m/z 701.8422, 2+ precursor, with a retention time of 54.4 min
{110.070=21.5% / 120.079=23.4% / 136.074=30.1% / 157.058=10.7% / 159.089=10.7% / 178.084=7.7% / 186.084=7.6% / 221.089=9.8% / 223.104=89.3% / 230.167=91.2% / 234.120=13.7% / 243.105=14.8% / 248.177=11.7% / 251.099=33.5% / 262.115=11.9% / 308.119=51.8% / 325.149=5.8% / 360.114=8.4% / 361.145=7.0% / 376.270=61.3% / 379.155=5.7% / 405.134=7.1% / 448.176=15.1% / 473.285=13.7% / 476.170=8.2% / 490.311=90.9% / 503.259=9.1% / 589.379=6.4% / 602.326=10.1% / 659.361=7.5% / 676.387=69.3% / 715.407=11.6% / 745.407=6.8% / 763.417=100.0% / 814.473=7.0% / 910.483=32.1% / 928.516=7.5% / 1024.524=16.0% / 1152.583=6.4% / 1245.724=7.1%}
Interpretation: SYGANFSWNK[+229.1629] - 0.99
Modifications: a TMT 6/10/11-plex tag on K10; Theoretical neutral mass: 1401.6880 Da; Precursor mass error: -12.9 ppm; Bonds covered: 8 of 9; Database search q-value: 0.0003; Neutral mass: 1401.670 Da
Ion assignments:
376.270: y1
490.311: y2
676.387: y3
763.417: y4
910.483: y5
1024.524: y6
1152.583: y8
251.099: b2
308.119: b3
379.155: b4
473.285: y2-NH3
659.361: y3-NH3
745.407: y4-H2O
361.145: b4-H2O
476.170: b5-NH3
223.104: a2
186.084: internal-AN
221.089: internal-YG
234.120: internal-NF-CO
243.105: internal-GAN
262.115: internal-NF
120.079: Imm-F
136.074: Imm-Y
159.089: Imm-W
230.167: whole tag

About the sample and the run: The sample derives from Mus musculus. Conditions of this sample: run type: fraction series; material: striatum; mixed conditions: vehicle + L-dopa and sitagliptin + L-dopa; fraction: fraction 01. Enzyme used for proteolysis: trypsin. Instrument: Orbitrap Exploris 240 (fragmentation by HCD).